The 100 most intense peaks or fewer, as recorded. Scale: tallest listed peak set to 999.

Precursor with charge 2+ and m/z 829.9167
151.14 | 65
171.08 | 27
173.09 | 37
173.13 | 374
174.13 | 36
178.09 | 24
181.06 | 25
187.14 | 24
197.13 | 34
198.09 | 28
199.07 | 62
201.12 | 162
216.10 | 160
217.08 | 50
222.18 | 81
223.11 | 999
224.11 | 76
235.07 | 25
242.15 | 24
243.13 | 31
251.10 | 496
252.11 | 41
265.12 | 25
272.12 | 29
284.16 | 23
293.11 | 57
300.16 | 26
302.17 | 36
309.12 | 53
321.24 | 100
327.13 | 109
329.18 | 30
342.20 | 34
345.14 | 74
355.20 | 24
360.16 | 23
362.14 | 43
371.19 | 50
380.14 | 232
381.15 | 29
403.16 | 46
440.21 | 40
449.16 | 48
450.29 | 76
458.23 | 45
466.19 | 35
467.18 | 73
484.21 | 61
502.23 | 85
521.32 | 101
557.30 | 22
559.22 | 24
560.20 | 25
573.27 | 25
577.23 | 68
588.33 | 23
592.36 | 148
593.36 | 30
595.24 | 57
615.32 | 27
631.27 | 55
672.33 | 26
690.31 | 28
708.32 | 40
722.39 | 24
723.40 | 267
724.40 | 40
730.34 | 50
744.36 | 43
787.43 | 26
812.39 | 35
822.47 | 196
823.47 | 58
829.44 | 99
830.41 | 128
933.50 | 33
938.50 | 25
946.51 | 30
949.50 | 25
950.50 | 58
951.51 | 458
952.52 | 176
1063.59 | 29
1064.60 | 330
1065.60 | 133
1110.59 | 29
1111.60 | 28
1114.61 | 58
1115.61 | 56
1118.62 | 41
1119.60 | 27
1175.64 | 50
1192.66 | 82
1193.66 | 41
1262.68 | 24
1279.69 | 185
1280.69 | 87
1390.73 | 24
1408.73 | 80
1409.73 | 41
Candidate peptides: {"SYESQIEVMAAEVAK[Label:2H(4)]": 0.99}
PTMs: a SILAC label on K15
Molecular formula: C71H111[2H]4N17O26S
Calculated monoisotopic mass: 1657.8171 Da
Source protein: Structural maintenance of chromosomes protein 2 (SMC2, O95347)
Residues: 849-863
Organism: Homo sapiens
Assigned peaks:
151.14: y1 +K[Label:2H(4)]
222.18: y2 +A
321.24: y3 +V
450.29: y4 +E
521.32: y5 +A
592.36: y6 +A
723.40: y7 +M
822.47: y8 +V
951.51: y9 +E
1064.60: y10 +I
1192.66: y11 +Q
1279.69: y12 +S
1408.73: y13 +E
251.10: b2 +SY
380.14: b3 +E
467.18: b4 +S
595.24: b5 +Q
708.32: b6 +I
933.50: y9-H2O
1175.64: y11-NH3
1390.73: y13-H2O
362.14: b3-H2O
449.16: b4-H2O
577.23: b5-H2O
690.31: b6-H2O
223.11: a2
198.09: internal SQ-H2O
199.07: internal ES-H2O
216.10: internal SQ
217.08: internal ES
242.15: internal QI
243.13: internal IE
265.12: internal YE-CO
272.12: internal AAE
293.11: internal YE
300.16: internal AEV
327.13: internal ESQ-H2O
329.18: internal SQI
342.20: internal IEV
345.14: internal ESQ
360.16: internal EVM
371.19: internal QIE
403.16: internal MAAE
458.23: internal ESQI
224.11: a2 isotope
252.11: b2 isotope
381.15: b3 isotope
593.36: y6 isotope
724.40: y7 isotope
823.47: y8 isotope
952.52: y9 isotope
1065.60: y10 isotope
1193.66: y11 isotope
1280.69: y12 isotope
1409.73: y13 isotope

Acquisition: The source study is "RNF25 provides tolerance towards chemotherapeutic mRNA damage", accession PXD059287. The analysed material came from Homo sapiens. Sample conditions: strain: HAP1; material: cells; dose: 5 µM; time: 4 hours; extract: diGly (ubiquitin remnant) peptide enrichment. Cleavage enzyme: trypsin. The fragmentation method was HCD, and the measurements were made on Q Exactive Plus.